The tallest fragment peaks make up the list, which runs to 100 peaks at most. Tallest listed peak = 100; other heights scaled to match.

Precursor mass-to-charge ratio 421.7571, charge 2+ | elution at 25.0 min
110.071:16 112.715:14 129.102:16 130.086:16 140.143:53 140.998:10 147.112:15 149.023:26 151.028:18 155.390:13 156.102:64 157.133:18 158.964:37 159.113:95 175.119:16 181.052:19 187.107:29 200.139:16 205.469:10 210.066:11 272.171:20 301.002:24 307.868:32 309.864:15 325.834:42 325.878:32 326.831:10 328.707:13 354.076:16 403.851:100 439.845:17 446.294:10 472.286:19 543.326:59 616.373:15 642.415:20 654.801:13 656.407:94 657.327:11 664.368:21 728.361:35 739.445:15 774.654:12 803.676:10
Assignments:
175.119,y1+
272.171,y2+
472.286,y3+
543.326,y4+
656.407,y5+
328.707,y5++
187.107,b2+
159.113,a2+
Sequence: SVIAK(+72.02)PR
Reliability: 75%
Other possibilities: none in contention
Observed mass: 841.500 Da

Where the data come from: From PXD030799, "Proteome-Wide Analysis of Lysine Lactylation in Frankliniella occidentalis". Organism(s): Frankliniella sp. BIOUG14947-G11. Whole thrips ground in liquid nitrogen, urea lysis, TCA precipitation, trypsin digestion, anti-L-lactyllysine antibody immunoaffinity enrichment; nanoLC reversed-phase C18, 60 min gradient, Orbitrap data-dependent MS/MS (HCD). Proteins were digested with trypsin. Measured on Q Exactive HF (HCD).